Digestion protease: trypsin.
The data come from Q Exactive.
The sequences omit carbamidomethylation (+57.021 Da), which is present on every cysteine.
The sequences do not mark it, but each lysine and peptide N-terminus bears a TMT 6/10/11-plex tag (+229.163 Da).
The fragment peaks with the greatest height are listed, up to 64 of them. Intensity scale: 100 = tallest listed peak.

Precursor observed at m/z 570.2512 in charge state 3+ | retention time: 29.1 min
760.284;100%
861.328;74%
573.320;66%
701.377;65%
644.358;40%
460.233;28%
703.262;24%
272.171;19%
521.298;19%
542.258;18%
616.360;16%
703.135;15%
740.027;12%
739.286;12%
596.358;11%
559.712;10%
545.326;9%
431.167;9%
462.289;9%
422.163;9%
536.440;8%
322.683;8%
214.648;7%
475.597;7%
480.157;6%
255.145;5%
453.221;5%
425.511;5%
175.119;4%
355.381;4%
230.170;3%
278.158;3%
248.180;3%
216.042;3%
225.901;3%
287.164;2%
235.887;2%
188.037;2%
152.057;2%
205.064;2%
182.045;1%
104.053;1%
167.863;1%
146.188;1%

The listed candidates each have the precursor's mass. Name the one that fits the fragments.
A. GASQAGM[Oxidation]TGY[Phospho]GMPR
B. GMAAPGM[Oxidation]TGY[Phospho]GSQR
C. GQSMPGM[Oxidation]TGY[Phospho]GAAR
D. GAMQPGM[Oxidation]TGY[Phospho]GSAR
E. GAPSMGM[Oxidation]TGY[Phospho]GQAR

Option A, GASQAGM[Oxidation]TGY[Phospho]GMPR.

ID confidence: 0.99
Fragment assignments: 104.05 -> Imm-M; 175.12 -> y1+; 205.06 -> int GM[Oxidation]; 216.04 -> Imm-Y(ph); 230.17 -> cleaved tag; 255.15 -> y2-NH3+; 272.17 -> y2+; 422.16 -> y7-H2O++; 431.17 -> y7++; 460.23 -> y4+; 545.33 -> a4+; 559.71 -> y10-H2O++; 573.32 -> b4+; 616.36 -> a5+; 644.36 -> b5+; 701.38 -> b6+; 703.26 -> y5+; 760.28 -> y6+; 861.33 -> y7+